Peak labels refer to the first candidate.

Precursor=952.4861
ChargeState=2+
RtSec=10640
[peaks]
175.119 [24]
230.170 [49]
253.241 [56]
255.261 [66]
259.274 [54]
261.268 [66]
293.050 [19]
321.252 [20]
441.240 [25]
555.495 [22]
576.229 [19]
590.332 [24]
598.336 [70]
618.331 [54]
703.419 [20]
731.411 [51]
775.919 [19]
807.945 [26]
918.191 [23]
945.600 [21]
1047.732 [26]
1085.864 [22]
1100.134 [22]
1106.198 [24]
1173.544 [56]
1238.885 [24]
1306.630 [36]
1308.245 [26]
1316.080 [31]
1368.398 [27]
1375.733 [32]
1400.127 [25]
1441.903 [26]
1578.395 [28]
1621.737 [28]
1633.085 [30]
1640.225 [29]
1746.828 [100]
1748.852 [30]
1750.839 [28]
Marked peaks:
- 175.119: y(1)
- 598.336: y(4)
- 1173.544: y(9)
- 618.331: b(4)
- 731.411: b(5)
- 1306.630: b(10)
- 590.332: a(4)
- 703.419: a(5)
- 576.229: PFSED internal
- 230.170: tag ion
Interpretation: [+229.1629]-ESATLPFSEDFYLR
Probability correct: 0.90
Modifications: a TMT 6/10/11-plex tag on the N-terminus
Formula: C85[13C]4H131N18[15N]O27
Monoisotopic mass: 1902.9566 Da
Mass error: +0.5 ppm
Organism: Mytilus galloprovincialis

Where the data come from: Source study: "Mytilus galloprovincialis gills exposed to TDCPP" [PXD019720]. The biological material was derived from Mytilus galloprovincialis. Experimental condition: run type: fraction series; material: gills; mixed conditions: control, solvent control (acetone) and TDCPP 10 µg/L at 7 and 28 days; extract: high pH reversed-phase peptide fraction; fraction: fraction 4. The protein sample was treated with trypsin for digestion. Acquisition was done on LTQ Orbitrap Elite.